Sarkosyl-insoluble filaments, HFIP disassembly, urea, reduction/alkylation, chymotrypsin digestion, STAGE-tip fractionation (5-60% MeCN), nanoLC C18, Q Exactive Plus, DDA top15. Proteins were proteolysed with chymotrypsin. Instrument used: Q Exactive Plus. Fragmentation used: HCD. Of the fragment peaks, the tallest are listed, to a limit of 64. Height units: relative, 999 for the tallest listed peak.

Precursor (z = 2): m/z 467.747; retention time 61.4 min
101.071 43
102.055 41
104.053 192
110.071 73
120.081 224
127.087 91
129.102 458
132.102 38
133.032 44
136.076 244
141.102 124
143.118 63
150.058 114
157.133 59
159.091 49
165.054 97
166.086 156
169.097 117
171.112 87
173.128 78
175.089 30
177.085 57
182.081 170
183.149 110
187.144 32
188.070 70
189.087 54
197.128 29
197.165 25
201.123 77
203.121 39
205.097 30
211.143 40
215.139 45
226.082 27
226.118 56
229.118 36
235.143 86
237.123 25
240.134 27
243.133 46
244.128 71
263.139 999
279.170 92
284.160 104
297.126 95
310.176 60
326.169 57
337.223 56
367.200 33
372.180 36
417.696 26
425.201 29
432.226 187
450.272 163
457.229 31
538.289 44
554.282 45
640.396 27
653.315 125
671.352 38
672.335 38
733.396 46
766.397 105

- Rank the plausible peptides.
  APLDLDKY
Posterior probability: 99%
Runners-up: -

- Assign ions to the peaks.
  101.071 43 unassigned
102.055 41 unassigned
104.053 192 unassigned
110.071 73 unassigned
120.081 224 unassigned
127.087 91 unassigned
129.102 458 unassigned
132.102 38 unassigned
133.032 44 unassigned
136.076 244 imm(Y)
141.102 124 a2
143.118 63 unassigned
150.058 114 unassigned
157.133 59 unassigned
159.091 49 unassigned
165.054 97 unassigned
166.086 156 unassigned
169.097 117 b2
171.112 87 unassigned
173.128 78 unassigned
175.089 30 unassigned
177.085 57 unassigned
182.081 170 y1
183.149 110 unassigned
187.144 32 unassigned
188.070 70 unassigned
189.087 54 unassigned
197.128 29 unassigned
197.165 25 unassigned
201.123 77 unassigned
203.121 39 unassigned
205.097 30 unassigned
211.143 40 unassigned
215.139 45 unassigned
226.082 27 unassigned
226.118 56 unassigned
229.118 36 unassigned
235.143 86 unassigned
237.123 25 unassigned
240.134 27 unassigned
243.133 46 unassigned
244.128 71 unassigned
263.139 999 unassigned
279.170 92 unassigned
284.160 104 unassigned
297.126 95 unassigned
310.176 60 y2
326.169 57 internal-PLD
337.223 56 unassigned
367.200 33 unassigned
372.180 36 unassigned
417.696 26 unassigned
425.201 29 y3
432.226 187 y7²⁺
450.272 163 unassigned
457.229 31 internal-LDLD
538.289 44 y4
554.282 45 internal-PLDLD
640.396 27 unassigned
653.315 125 y5
671.352 38 unassigned
672.335 38 unassigned
733.396 46 unassigned
766.397 105 y6

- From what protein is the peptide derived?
  Serine/threonine-protein phosphatase 6 catalytic subunit (PPP6C, O00743), residues 2 to 9.

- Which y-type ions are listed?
  y1, y2, y3, y4, y5, y6 and y7.

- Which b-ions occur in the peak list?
  b2.